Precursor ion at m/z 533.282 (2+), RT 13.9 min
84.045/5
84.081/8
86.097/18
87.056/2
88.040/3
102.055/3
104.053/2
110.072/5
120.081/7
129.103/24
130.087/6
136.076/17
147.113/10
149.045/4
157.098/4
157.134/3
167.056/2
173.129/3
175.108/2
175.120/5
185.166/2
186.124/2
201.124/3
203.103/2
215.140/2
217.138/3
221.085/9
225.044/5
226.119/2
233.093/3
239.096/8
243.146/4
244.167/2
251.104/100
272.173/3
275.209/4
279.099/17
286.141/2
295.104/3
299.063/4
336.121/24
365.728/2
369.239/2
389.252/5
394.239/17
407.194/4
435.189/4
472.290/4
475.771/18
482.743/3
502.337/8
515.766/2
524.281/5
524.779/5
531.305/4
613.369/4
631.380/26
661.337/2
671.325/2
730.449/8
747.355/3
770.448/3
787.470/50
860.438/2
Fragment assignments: 147.113 (y1 +K); 275.209 (y2 +K); 389.252 (y3 +N); 502.337 (y4 +L); 631.380 (y5 +E); 730.449 (y6 +V); 365.728 (y6^2); 787.470 (y7 +G); 394.239 (y7^2); 475.771 (y8^2 +Y); 279.099 (b2 +DY); 336.121 (b3 +G); 435.189 (b4 +V); 129.103 (y1-H2O); 130.087 (y1-NH3); 613.369 (y5-H2O); 770.448 (y7-NH3); 88.040 (a1); 251.104 (a2); 407.194 (a4); 524.281 (parent-H2O^2); 157.098 (GV internal); 243.146 (NK internal); 286.141 (GVE internal); 84.045 (immonium E-H2O); 84.081 (immonium K-NH3); 86.097 (immonium L/I); 87.056 (immonium N); 102.055 (immonium E); 136.076 (immonium Y); 524.779 (parent-H2O^2 13C)
Assignment: DYGVELNKK
Certainty: 99%
Modifications: none; Monoisotopic mass: 1064.5502 Da; Measured neutral mass: 1064.549 Da; Order taken from the database: none

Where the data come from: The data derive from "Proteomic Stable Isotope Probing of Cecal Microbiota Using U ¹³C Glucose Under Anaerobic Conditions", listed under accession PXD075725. Experimental condition: organism: mouse cecal microbiota; treatment: 100% U-13C glucose labelling; medium: deoxygenated M9 medium with 0.3 g/L sodium thioglycolate; setting: anaerobic incubation. Digestion enzyme: trypsin. Run on Orbitrap Fusion Lumos, fragmented with HCD.